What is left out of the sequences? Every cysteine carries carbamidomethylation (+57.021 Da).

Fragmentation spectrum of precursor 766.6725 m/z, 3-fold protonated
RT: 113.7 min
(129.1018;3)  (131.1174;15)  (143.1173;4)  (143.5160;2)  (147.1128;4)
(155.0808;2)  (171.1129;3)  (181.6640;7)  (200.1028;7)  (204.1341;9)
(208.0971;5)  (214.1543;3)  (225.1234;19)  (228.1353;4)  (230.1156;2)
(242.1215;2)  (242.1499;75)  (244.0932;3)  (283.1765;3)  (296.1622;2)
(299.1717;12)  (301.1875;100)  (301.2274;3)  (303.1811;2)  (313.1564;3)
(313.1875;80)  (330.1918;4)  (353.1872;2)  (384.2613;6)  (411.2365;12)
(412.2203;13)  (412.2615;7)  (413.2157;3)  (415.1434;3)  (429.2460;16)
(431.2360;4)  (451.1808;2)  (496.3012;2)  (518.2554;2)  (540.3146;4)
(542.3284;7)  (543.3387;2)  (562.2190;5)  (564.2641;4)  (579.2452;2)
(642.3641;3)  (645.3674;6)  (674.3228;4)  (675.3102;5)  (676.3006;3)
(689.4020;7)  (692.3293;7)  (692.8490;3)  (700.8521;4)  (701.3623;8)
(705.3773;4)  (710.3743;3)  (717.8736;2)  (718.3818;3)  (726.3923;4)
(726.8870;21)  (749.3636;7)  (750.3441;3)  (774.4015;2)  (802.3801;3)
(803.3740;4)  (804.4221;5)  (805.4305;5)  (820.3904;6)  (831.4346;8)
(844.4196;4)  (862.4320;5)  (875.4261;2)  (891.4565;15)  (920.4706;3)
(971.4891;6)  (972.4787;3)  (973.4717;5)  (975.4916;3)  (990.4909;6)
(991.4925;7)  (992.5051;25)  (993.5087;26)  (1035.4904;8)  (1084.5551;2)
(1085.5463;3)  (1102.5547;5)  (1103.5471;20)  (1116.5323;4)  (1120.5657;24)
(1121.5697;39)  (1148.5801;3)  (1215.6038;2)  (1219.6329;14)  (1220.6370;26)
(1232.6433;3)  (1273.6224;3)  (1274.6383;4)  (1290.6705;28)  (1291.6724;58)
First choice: DAGMEVCCGGILGM(ox)GETLQQR (highly likely, 90%)
PTMs: oxidation on M14; Chemical formula: C90H152N28O34S4; Error: +2.1 ppm; Explained intensity: 5%; Backbone bonds with an ion: 8 of 20; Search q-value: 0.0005
Interpreted peaks: y2 303.1811; y3 431.2360; y5 645.3674; y6 774.4015; y7 831.4346; y9 1035.4904; y9++ 518.2554; y10 1148.5801; b3 244.0932; y9-CH4SO 971.4891
Likely interfering peptide: IQAVQTSDFIQPGK, charge 2, m/z 766.41; its peaks: y1 147.1128; y2 204.1341; b2 242.1499; y3 301.1875; b3 313.1875; y4 429.2460; b5 540.3146; y5 542.3284; y6 689.4020; y7 804.4221; y8 891.4565; b9 990.4909; y9 992.5051; y10 1120.5657; y11 1219.6329; y12 1290.6705

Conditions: The sample was taken from Mycobacterium tuberculosis H37Rv. The digestion used trypsin. Acquired on Orbitrap Eclipse.